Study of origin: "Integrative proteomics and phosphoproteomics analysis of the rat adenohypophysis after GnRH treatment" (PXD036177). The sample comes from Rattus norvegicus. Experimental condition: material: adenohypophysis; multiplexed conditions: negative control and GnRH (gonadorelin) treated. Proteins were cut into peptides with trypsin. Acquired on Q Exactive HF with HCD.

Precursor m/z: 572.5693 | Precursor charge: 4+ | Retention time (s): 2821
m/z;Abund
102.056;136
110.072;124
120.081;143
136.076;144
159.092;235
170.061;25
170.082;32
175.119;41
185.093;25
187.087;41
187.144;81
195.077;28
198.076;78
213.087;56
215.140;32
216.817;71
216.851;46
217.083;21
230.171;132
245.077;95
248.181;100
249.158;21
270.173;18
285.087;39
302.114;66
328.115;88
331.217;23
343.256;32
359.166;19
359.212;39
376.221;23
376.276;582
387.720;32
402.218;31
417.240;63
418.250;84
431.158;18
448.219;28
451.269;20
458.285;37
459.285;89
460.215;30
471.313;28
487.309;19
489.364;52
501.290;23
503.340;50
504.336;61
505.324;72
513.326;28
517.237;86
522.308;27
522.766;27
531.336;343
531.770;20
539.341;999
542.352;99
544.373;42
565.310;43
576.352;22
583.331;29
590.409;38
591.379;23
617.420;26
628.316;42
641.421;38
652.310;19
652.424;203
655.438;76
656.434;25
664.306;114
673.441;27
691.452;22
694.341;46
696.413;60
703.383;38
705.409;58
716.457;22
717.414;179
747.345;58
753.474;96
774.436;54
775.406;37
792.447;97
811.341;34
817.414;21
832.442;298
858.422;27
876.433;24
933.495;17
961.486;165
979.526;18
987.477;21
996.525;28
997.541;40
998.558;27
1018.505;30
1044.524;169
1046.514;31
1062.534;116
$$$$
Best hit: [TMT6plex]-LQALWLEAHYQEAEK[TMT6plex]
Match confidence: high, 99%
Modified residues: a TMT 6/10/11-plex tag on the N-terminus and a TMT 6/10/11-plex tag on K15; Elemental formula: C100[13C]8H165N23[15N]2O29; Precursor error: +2.9 ppm; Explained intensity: 24%; Bond coverage: 10 of 14; Protein match: SIX homeobox 6 (Six6, D3ZCC7); Location: 87-101; Species: Rattus norvegicus; Neutral mass: 2286.248 Da; Order not shown by the fragments: W5-H9
Explained peaks: 376.276 y1, 159.092 W immonium, 136.076 Y immonium, 102.056 E immonium, 230.171 intact tag, 110.072 H immonium, 542.352 b3, 655.438 b4, 505.324 y2, 417.240 y5^2+, 705.409 y4, 343.256 b1, 471.313 b2, 996.525 y6, 576.352 y3, 487.309 y2-H2O